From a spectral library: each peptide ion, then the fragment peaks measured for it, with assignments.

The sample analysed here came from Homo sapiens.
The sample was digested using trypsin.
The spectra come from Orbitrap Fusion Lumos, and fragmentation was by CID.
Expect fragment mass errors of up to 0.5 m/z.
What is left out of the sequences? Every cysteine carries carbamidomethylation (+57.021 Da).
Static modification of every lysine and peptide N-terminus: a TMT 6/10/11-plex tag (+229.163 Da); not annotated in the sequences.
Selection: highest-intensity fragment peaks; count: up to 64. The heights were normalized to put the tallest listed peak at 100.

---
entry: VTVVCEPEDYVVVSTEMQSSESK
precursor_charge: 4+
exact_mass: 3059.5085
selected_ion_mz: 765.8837
Mz: [376.31,463.30,464.31,513.22,529.28,560.41,577.39,578.41,592.38,593.42,610.55,619.59,628.37,629.28,630.38,653.84,662.88,671.83,672.45,673.40,679.39,680.29,697.42,703.83,709.80,711.57,712.47,713.48,715.76,721.49,722.16,748.39,752.96,757.49,789.46,795.18,802.57,806.26,810.67,811.58,812.46,818.21,820.88,824.16,849.13,855.43,860.24,861.12,862.25,867.24,881.30,896.18,903.35,904.11,917.47,918.50,945.37,1009.77,1010.49,1063.79,1072.80,1073.52,1084.82,1192.10]
rel: [35,100,19,8,13,9,9,9,27,10,8,11,36,34,16,7,10,14,21,12,20,8,7,17,15,70,38,8,17,23,9,34,27,10,9,12,11,7,58,41,12,10,11,7,8,8,89,60,13,18,8,42,9,43,38,26,23,26,10,11,22,23,7,32]
assignment: ["y1","y2","y2 M+1","y7^2","b3",null,null,null,"y3","y3 M+1","b4-H2O",null,"b4",null,null,null,null,"y10^2",null,null,"y4","y4 M+1",null,null,null,null,null,null,null,"y11^2",null,"y5-H2O",null,null,null,null,null,null,"b12^2",null,null,null,"y13^2",null,null,null,"b13^2",null,null,null,null,null,null,null,"b6","b6 M+1",null,null,null,null,"y17^2",null,null,null]
ID confidence: 99%

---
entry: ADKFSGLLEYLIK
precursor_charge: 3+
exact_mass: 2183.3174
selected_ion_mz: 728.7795
Mz: [376.29,416.24,460.82,482.18,489.37,490.42,504.20,532.89,554.60,575.44,587.76,589.32,590.42,602.47,603.59,615.08,628.51,632.12,645.92,651.24,654.43,661.48,670.43,672.13,679.51,691.36,692.38,693.56,696.28,700.47,706.87,707.72,710.34,711.13,712.78,714.25,716.51,717.59,719.54,722.91,747.56,765.49,778.04,791.96,834.69,848.55,849.72,852.30,863.41,873.74,885.19,894.55,895.47,904.97,908.25,926.69,975.60,978.21,1005.17,1007.59,1013.87,1014.65,1015.68,1177.62]
rel: [24,9,6,6,31,8,7,11,8,14,5,38,5,28,6,7,6,8,41,5,10,7,6,9,35,5,5,5,8,8,8,7,100,18,9,9,21,7,17,6,7,31,9,78,8,75,6,5,8,5,21,21,7,25,6,6,17,7,9,16,35,17,20,7]
assignment: ["y1","b2","b4^2",null,"y2","y2 M+1",null,"b6^2",null,null,null,"b7^2 or y8^2",null,"y3","y3 M+1",null,null,null,"b8^2",null,null,null,null,null,null,null,null,null,null,null,"y10^2",null,"b9^2",null,null,null,null,null,null,null,"y4-H2O","y4",null,"b10^2",null,"b11^2",null,null,null,null,"y11^2","y5","y5 M+1","b12^2",null,null,null,null,null,"y6 or b5",null,null,null,null]
ID confidence: 99%

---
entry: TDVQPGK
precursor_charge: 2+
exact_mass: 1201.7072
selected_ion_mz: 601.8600
Mz: [230.22,287.20,303.20,331.31,348.34,349.32,373.33,374.32,376.34,428.32,433.37,445.54,446.31,447.31,475.47,512.40,517.36,523.45,524.84,529.71,530.45,531.39,544.55,545.35,546.45,562.40,570.02,570.95,578.93,579.97,584.06,593.12,629.43,640.44,641.49,645.43,655.38,658.46,672.58,673.44,674.43,728.40,757.52,758.60,767.52,770.42,827.47,845.48,854.56,855.49,872.52,916.56,973.58,1009.58,1027.59,1028.59,1030.59,1044.67,1045.63,1046.62,1047.72,1048.59,1049.69]
rel: [10,2,2,6,1,3,1,2,12,2,6,2,75,3,5,2,3,3,1,2,100,5,2,28,2,3,1,2,1,9,2,27,1,6,21,10,2,14,1,74,4,5,54,4,1,2,5,4,2,1,15,1,12,1,3,2,2,15,28,15,2,25,2]
assignment: [null,null,"a1","b1",null,null,null,null,"y1",null,"y2",null,"b2","b2 M+1",null,null,"a3",null,null,null,"y3","y3 M+1",null,"b3","b3 M+1",null,null,null,null,null,null,"precursor-H2O^2",null,"y4-H2O","y4-NH3","a4",null,"y4",null,"b4","b4 M+1",null,"y5","y5 M+1",null,null,"b6",null,null,null,"y6",null,null,null,null,null,null,null,null,null,null,null,null]
ID confidence: 99%